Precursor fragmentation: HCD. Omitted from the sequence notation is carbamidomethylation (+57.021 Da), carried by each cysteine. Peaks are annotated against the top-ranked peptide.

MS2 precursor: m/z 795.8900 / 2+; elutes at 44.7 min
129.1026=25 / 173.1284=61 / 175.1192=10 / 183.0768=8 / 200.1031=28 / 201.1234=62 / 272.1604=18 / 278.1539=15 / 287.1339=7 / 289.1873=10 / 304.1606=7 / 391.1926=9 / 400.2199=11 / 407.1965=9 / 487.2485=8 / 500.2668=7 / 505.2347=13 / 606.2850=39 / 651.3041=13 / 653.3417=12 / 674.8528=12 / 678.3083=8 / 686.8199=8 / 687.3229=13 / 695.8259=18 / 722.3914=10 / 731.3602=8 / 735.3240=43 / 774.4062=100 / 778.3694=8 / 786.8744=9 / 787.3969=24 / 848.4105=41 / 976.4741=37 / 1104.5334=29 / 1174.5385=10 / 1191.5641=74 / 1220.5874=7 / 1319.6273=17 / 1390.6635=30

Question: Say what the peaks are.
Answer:
- 175.12: y1
- 304.16: y2
- 391.19: y3
- 505.23: y4
- 606.29: y5
- 735.32: y6
- 848.41: y7
- 976.47: y8
- 1104.53: y9
- 1191.56: y10
- 1319.63: y11
- 1390.66: y12
- 695.83: y12++
- 201.12: b2
- 272.16: b3
- 400.22: b4
- 487.25: b5
- 287.13: y2-NH3
- 1174.54: y10-NH3
- 651.30: y11-H2O++
- 686.82: y12-H2O++
- 687.32: y12-NH3++
- 173.13: a2
- 786.87: precursor-H2O++
- 200.10: internal AQ

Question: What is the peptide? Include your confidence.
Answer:
* TVAQSQQLETNSQ[Deamidated]R - 0.99

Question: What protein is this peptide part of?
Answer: Replication factor C subunit 3 (RFC3, P40938), residues 114 to 127.

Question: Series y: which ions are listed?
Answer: y1, y2, y3, y4, y5, y6, y7, y8, y9, y10, y11 and y12.

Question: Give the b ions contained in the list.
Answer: b2, b3, b4 and b5.

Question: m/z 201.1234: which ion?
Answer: m/z 201.1234, ion b2, the first 2 residues (TV), charge 1+.